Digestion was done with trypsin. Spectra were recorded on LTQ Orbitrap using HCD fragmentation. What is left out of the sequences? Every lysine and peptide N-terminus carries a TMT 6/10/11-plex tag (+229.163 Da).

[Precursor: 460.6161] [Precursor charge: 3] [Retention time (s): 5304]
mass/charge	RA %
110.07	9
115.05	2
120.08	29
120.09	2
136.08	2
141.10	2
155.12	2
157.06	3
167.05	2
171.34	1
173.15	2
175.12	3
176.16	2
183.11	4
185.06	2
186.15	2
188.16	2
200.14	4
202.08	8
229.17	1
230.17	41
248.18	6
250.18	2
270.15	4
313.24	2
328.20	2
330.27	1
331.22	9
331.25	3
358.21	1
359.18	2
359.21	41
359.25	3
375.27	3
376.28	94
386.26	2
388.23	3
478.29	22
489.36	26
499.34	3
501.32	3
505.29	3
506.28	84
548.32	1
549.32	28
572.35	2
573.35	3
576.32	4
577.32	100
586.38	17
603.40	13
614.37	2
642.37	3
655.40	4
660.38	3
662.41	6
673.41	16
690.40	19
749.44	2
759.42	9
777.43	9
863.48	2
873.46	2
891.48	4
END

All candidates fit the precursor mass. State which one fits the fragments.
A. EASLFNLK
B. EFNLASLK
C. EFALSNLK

Candidate C.

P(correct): 99%
Marked peaks: [(120.08, "imm(F)"), (202.08, "internal SN"), (230.17, "tag ion"), (331.22, "a1"), (359.21, "b1"), (359.25, "y1-NH3"), (376.28, "y1"), (478.29, "a2"), (489.36, "y2"), (506.28, "b2"), (549.32, "a3"), (577.32, "b3"), (586.38, "y3-NH3"), (603.40, "y3"), (662.41, "a4"), (673.41, "y4-NH3"), (690.40, "b4"), (749.44, "a5"), (759.42, "b5-H2O"), (777.43, "b5"), (863.48, "a6"), (873.46, "b6-H2O"), (891.48, "b6")]